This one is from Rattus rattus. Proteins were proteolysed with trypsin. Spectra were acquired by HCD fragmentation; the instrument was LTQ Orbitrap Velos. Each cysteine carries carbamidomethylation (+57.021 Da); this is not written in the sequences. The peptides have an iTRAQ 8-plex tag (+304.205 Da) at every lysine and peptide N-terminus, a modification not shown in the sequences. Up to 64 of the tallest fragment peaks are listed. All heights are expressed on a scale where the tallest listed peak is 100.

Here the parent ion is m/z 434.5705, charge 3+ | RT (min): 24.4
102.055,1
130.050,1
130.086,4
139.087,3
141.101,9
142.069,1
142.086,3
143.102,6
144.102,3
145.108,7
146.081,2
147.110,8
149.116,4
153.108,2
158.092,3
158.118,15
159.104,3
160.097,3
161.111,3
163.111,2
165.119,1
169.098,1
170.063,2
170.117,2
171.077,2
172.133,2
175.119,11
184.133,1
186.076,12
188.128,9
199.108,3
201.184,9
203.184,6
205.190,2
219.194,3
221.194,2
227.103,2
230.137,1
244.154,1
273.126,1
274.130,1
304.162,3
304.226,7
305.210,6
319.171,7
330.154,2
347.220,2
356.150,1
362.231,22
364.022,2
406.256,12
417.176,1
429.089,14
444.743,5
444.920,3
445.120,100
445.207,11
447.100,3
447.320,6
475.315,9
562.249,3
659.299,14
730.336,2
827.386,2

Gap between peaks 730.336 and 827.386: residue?
The distance between the peaks is 97.050, which fits the residue mass of proline (P), 97.053.

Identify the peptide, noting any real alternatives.
  GIPAPEEER: 0.99

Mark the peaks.
175.119 is y1 | 304.162 is y2 | 562.249 is y4 | 659.299 is y5 | 330.154 is y5^2 | 730.336 is y6 | 827.386 is y7 | 362.231 is b1 | 475.315 is b2 | 158.092 is y1-NH3 | 447.320 is a2 | 102.055 is imm E | 305.210 is cleaved tag

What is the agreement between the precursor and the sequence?
Calculation gives m/z 434.5716, hence an error of -2.5 ppm.